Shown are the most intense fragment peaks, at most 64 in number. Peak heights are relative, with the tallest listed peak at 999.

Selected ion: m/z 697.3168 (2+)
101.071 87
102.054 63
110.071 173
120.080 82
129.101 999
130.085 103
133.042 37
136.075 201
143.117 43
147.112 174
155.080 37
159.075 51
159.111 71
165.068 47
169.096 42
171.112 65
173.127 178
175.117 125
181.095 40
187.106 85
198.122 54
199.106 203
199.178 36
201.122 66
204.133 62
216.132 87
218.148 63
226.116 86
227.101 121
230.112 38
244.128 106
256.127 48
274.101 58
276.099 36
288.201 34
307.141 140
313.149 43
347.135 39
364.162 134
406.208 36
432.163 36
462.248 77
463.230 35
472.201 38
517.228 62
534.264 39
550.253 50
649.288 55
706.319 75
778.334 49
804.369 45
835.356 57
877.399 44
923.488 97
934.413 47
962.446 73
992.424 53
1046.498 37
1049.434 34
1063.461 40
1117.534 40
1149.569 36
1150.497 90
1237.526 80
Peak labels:
| m/z | ion |
|---|---|
| 129.101 | y1-H2O |
| 147.112 | y1 |
| 110.071 | imm(H) |
| 130.085 | y1-NH3 |
| 120.080 | imm(F) |
| 962.446 | y9 |
| 201.122 | y2-NH3 |
| 218.148 | y2 |
| 102.054 | imm(E) |
| 550.253 | y10++ |
| 432.163 | b3 |
Likeliest peptide: M(+15.99)FHWEGETAAAK, 90%
Modified residues: oxidation on M1
Monoisotopic mass: 1392.6132 Da
Error: +4.2 ppm
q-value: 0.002
Protein: FMN hydroxy acid dehydrogenase domain-containing protein (PTTT1_LOCUS47036, A0A8J9SF58)
Protein positions: 65-76
Residues whose order the peaks leave open: M1-F2, W4-A10

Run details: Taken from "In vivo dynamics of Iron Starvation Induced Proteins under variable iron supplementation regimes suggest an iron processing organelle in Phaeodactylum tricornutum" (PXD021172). This sample is of Phaeodactylum tricornutum origin. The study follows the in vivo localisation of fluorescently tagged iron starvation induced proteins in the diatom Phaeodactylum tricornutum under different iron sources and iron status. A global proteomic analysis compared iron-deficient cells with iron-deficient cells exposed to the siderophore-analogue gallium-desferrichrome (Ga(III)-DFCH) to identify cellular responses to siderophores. Sample details: material: cells. The peptides result from digestion with trypsin. Tandem mass spectra were obtained on Q Exactive Plus.